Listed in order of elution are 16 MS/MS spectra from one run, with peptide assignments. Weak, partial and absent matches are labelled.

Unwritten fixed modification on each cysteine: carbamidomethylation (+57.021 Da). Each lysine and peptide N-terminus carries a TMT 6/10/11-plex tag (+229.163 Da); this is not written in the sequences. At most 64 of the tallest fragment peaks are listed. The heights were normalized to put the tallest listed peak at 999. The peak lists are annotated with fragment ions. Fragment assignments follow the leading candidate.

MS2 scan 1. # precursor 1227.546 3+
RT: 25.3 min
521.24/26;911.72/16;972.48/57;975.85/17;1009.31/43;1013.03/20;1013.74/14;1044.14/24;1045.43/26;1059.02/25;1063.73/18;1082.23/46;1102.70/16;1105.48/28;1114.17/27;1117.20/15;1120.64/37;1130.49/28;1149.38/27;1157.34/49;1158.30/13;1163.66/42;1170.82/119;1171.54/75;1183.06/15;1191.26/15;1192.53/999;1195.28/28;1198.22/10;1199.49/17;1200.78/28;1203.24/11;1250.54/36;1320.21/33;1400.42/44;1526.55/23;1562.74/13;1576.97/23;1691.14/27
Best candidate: unknown

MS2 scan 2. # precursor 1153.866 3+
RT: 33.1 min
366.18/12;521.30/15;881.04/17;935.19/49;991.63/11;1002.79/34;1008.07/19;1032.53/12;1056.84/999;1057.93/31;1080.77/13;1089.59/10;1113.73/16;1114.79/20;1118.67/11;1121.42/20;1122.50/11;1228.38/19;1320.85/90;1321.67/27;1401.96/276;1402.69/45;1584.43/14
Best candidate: none found

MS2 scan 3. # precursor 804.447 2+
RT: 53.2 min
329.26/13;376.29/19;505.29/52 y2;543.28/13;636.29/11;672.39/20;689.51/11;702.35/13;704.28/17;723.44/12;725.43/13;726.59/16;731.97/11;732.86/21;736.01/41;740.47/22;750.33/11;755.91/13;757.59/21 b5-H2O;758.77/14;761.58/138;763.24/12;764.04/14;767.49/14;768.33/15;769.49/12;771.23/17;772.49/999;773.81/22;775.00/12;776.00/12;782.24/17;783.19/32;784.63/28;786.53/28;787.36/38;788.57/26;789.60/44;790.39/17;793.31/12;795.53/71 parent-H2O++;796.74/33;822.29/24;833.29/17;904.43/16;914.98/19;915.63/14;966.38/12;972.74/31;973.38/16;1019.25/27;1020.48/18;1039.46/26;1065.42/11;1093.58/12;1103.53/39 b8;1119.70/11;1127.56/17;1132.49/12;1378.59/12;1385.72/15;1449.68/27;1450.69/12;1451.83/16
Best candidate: VM[+15.9949]IGENVDEK
Confidence: possible, 60%

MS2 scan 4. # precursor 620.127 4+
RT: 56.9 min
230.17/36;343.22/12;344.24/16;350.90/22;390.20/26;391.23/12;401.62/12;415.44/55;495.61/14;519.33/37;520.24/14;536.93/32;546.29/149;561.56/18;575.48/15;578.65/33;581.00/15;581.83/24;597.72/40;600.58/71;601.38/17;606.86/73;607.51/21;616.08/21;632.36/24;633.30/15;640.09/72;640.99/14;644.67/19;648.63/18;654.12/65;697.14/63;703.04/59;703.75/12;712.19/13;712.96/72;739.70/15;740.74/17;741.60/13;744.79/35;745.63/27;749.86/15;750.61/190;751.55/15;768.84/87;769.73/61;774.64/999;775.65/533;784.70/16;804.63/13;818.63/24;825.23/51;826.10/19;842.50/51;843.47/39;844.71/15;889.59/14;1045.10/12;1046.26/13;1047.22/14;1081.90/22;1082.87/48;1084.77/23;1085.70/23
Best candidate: no reliable match

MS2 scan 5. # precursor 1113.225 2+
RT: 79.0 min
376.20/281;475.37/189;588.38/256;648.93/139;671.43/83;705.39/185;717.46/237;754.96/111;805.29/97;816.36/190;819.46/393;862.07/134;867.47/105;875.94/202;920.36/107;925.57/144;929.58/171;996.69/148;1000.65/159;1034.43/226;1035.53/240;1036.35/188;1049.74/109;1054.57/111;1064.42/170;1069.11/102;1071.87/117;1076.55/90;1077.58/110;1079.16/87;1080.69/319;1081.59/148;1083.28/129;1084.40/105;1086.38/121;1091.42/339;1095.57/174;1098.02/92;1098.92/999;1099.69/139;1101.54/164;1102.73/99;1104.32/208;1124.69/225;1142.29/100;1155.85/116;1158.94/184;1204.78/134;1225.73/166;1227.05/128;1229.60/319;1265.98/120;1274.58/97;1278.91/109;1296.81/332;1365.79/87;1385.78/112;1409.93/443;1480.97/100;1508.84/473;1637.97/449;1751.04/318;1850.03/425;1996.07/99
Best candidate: no reliable match

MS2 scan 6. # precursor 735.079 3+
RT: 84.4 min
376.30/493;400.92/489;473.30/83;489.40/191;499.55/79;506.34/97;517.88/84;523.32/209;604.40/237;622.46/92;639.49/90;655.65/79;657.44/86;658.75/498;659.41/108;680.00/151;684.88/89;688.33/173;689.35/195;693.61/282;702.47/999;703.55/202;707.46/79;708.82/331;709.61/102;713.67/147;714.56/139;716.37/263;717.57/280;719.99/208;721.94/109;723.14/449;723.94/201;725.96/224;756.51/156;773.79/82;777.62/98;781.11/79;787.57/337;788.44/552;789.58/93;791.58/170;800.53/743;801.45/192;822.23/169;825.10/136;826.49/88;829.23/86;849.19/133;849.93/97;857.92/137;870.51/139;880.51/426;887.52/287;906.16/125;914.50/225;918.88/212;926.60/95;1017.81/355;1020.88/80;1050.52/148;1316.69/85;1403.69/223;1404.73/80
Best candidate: unidentified

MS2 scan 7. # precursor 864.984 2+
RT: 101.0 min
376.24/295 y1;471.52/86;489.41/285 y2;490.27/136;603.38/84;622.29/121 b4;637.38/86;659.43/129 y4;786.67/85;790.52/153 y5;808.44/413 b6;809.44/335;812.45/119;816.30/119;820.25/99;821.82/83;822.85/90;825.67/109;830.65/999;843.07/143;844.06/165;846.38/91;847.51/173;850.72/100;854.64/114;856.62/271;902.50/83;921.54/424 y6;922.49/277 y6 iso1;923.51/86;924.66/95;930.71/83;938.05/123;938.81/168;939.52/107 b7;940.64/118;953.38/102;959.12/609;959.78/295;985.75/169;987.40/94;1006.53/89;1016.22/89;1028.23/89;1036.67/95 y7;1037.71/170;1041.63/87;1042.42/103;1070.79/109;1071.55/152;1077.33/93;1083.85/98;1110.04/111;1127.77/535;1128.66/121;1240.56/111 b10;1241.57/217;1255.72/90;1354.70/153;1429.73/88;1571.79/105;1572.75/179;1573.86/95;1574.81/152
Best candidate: ASSFADMMGILK
Confidence: confident, 99%
Share of listed intensity explained: 22%
Residues whose order the peaks leave open: A1-F4, G9-I10

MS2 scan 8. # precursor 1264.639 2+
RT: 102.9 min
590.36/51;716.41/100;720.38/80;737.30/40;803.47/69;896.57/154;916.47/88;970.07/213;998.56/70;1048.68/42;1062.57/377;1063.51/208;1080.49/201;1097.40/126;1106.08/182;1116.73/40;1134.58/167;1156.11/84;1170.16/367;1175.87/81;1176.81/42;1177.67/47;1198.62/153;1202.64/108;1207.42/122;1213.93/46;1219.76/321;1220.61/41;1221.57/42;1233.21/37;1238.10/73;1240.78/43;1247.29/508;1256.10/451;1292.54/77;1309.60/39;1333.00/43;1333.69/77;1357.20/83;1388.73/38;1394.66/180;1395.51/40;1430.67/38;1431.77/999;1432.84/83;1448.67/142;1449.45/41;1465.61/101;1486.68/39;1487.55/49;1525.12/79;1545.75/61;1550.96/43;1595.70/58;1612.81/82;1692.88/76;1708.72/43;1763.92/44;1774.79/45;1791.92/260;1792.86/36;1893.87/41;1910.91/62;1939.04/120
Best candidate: not identified

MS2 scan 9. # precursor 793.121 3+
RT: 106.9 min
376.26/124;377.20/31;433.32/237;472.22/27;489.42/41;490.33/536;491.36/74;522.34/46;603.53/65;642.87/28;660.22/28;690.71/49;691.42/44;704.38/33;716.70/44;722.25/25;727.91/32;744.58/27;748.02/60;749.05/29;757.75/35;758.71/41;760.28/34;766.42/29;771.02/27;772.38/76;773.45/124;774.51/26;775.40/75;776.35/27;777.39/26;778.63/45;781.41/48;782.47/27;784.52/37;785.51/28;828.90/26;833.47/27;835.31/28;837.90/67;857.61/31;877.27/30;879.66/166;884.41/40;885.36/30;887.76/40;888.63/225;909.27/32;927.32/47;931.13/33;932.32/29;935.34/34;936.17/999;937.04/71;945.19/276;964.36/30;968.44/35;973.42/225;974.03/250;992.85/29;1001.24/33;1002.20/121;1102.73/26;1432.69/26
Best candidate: no reliable match

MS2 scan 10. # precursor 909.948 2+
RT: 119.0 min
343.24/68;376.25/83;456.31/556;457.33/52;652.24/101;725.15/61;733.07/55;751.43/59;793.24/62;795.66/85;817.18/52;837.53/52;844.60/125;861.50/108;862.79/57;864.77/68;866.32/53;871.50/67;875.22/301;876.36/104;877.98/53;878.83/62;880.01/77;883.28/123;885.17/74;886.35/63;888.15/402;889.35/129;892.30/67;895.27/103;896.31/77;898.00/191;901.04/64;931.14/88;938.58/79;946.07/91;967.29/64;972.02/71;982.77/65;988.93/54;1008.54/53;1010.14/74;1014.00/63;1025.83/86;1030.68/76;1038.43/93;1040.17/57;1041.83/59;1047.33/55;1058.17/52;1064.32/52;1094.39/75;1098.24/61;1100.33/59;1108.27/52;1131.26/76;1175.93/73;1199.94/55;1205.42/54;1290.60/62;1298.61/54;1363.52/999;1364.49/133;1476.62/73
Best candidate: no peptide assigned

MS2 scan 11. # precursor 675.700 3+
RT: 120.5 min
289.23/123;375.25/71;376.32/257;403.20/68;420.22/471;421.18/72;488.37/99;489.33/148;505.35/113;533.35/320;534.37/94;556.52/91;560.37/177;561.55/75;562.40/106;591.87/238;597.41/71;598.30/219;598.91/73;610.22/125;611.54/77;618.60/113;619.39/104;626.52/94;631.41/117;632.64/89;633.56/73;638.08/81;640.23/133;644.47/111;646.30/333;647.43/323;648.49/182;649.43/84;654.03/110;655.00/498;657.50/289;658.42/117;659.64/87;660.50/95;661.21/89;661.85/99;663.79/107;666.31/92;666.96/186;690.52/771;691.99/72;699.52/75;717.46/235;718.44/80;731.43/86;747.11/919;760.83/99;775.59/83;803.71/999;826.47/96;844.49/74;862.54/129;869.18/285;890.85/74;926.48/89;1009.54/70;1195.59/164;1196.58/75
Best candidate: unassigned

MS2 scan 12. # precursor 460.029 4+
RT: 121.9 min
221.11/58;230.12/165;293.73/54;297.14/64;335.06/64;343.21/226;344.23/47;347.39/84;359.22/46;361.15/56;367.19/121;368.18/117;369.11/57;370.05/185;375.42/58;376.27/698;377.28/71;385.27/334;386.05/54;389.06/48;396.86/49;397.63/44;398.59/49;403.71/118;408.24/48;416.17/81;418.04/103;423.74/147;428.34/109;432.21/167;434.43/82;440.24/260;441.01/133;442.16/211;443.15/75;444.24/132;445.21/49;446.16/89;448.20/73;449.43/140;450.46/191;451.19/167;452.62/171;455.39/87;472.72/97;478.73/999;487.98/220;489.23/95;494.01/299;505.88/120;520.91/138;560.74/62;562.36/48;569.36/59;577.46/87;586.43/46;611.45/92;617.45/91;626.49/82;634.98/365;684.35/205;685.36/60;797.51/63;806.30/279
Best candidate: no peptide assigned

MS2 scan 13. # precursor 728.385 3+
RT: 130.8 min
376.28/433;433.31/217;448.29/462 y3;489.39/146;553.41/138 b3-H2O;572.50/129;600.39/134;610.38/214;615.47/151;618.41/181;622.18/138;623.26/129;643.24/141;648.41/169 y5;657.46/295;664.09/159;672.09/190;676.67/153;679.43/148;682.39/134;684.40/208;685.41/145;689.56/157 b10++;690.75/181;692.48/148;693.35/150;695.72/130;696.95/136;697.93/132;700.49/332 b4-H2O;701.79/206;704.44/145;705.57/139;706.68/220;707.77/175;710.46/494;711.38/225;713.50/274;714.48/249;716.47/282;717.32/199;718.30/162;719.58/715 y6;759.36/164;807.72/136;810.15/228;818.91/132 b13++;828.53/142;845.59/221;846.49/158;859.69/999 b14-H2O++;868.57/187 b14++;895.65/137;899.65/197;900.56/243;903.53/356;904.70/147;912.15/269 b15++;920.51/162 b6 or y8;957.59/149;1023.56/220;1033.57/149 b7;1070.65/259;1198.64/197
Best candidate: EVIFSDITENSATVSWR
Confidence: possible, 60%

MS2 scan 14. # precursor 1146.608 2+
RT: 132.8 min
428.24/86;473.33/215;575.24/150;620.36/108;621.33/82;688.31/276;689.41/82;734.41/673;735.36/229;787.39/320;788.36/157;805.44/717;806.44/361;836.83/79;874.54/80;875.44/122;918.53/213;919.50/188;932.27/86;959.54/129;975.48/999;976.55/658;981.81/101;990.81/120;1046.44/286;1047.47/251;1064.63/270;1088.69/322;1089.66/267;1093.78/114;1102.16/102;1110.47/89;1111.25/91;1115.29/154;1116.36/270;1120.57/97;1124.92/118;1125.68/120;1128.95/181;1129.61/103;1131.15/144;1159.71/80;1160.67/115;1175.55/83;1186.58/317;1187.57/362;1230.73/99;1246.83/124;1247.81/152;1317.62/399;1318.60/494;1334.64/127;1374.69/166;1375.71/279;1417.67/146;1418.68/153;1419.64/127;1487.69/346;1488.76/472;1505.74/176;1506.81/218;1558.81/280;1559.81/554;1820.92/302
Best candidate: no confident match

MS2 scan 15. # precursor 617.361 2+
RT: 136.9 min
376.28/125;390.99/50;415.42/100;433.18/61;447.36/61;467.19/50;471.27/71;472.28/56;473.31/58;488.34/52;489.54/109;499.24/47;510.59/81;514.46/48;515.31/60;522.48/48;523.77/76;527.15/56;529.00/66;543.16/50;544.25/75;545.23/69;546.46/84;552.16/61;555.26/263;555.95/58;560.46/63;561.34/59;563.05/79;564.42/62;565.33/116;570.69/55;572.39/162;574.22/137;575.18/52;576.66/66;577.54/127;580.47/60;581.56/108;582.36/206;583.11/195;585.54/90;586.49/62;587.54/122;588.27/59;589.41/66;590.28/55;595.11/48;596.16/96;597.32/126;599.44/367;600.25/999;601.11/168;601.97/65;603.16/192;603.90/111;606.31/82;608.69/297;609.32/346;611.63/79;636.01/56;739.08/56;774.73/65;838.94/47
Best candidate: no peptide assigned

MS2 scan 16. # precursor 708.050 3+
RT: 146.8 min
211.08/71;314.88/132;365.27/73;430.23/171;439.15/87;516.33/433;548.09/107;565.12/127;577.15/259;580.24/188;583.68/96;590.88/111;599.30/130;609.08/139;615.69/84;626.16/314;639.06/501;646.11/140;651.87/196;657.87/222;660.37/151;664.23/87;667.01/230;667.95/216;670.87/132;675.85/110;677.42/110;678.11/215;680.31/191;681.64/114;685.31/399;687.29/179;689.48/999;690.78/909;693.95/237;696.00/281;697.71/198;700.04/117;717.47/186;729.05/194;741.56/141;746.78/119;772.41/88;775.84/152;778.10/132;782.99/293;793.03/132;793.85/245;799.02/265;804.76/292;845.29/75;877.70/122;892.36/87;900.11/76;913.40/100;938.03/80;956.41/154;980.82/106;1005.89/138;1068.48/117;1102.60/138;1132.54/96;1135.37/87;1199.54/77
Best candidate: unassigned

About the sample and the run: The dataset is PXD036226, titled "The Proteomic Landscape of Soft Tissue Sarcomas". Taxon: Homo sapiens. Sample details: material: formalin-fixed paraffin-embedded tumour tissue; clinical group: soft tissue sarcoma; mixed: 10 sarcoma patient samples plus pooled reference; fraction: high-pH fraction 04. Digestion protease: trypsin. Fragmentation by CID; spectra measured on Orbitrap Fusion Lumos. Fragment m/z values are accurate only to about 0.5.